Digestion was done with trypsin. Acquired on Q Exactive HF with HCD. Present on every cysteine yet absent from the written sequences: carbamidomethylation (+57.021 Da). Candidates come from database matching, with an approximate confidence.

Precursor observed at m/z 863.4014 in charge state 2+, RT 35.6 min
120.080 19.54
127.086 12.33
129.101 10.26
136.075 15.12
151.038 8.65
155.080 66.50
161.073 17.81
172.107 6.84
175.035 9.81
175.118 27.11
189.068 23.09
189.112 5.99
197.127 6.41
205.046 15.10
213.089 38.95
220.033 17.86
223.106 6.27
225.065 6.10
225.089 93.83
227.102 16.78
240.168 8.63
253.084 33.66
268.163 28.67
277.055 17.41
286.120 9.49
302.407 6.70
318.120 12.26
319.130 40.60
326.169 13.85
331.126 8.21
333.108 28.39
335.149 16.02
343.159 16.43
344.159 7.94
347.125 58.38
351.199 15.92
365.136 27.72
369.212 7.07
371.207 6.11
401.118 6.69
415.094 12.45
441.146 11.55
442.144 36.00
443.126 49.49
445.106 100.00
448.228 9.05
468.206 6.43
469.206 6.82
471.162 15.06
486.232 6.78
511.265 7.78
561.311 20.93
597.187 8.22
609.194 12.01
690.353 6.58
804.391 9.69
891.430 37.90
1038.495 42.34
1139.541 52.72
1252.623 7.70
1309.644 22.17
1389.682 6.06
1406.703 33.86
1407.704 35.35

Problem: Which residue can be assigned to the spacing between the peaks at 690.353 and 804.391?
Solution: Measured gap 114.038 versus residue mass 114.043: a match to asparagine (N).

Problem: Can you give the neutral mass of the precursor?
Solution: The neutral mass is 1724.788 Da, from (m/z − 1.00728) × 2.

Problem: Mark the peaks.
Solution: 175.118 is y(1) +R | 335.149 is y(2) +C | 448.228 is y(3) +I | 561.311 is y(4) +L | 690.353 is y(5) +E | 804.391 is y(6) +N | 891.430 is y(7) +S | 1038.495 is y(8) +F | 1139.541 is y(9) +T | 1252.623 is y(10) +L | 1309.644 is y(11) +G | 1406.703 is y(12) +P | 189.068 is b(2) +GM | 318.120 is y(2)-NH3 | 1389.682 is y(12)-NH3 | 161.073 is a(2) | 268.163 is int. PGL | 286.120 is int. MPG | 369.212 is int. PGLT | 120.080 is imm F | 1407.704 is y(12)+i

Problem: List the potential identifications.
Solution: GMMPGLTFSNELICR [90%]

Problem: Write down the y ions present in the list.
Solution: y1, y2, y3, y4, y5, y6, y7, y8, y9, y10, y11 and y12.

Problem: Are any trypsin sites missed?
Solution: No missed sites.

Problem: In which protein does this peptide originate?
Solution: Ribonucleoside-diphosphate reductase small chain 1 (RNR2, P09938), residues 257 to 271.

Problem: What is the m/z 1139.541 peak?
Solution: m/z 1139.541 represents y(9), namely the last 9 residues (TFSNELICR), charge 1+.